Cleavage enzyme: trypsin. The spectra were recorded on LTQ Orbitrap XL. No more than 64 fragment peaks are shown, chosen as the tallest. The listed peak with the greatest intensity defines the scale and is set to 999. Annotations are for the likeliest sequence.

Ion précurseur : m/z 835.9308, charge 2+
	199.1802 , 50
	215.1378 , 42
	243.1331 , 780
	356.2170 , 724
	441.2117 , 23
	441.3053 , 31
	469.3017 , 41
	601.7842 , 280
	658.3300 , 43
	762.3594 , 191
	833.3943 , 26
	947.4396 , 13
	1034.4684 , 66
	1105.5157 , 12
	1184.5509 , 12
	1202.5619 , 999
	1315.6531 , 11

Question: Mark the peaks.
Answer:
762.3594  y7
833.3943  y8
947.4396  y9
1034.4684  y10
1105.5157  y11
1202.5619  y12
601.7842  y12(2+)
1315.6531  y13
658.3300  y13(2+)
243.1331  b2
356.2170  b3
469.3017  b4
1184.5509  y12-18
215.1378  a2
441.3053  a4

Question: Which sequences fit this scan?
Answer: LEIIPASNAPSDQTSK
Certainty: secure, 99%

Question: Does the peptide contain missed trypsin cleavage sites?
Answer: No missed cleavages.

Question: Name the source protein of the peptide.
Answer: Tail-specific protease prc (prc, Q88M55), residues 330 to 345.

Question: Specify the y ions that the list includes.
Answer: y7, y8, y9, y10, y11, y12 and y13.